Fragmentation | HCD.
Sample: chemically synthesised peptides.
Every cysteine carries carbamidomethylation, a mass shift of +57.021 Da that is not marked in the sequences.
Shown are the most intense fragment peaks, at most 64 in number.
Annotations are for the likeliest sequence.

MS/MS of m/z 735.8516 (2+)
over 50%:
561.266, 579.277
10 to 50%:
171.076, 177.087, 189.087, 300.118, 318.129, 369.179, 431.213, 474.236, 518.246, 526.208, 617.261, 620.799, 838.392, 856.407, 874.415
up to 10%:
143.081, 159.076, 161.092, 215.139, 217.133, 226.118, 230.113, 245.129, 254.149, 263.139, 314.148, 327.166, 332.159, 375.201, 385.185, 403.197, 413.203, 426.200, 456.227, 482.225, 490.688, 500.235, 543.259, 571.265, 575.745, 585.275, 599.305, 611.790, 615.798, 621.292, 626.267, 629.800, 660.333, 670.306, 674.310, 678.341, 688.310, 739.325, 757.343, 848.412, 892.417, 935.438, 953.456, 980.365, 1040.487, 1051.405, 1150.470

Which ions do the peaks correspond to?
y2 177.087 | y5 482.225 | y6 579.277 | y7 678.341 | y10 953.456 | y11 1040.487 | b2 189.087 | b3 318.129 | b4 431.213 | b5 518.246 | b9 892.417 | y2-18 159.076 | y3-18 230.113 | y6-18 561.266 | y7-18 660.333 | y9-18 848.412 | y10-18 935.438 | b2-18 171.076 | b3-18 300.118 | b4-18 413.203 | b5-18 500.235 | b7-18 688.310 | b9-18 874.415 | a2 161.092 | internal AA 143.081 | internal PF-28 217.133 | internal PF 245.129 | internal PFS-18 314.148 | internal PFS 332.159 | internal PFSA 403.197 | internal PFSAA 474.236

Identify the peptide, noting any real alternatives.
STELSSTSVPFSAAS
ID confidence: 0.99
Alternatives: none

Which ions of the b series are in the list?
b2, b3, b4, b5 and b9.

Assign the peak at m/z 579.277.
m/z 579.277 is y6: the last 6 residues (PFSAAS), charge 1+.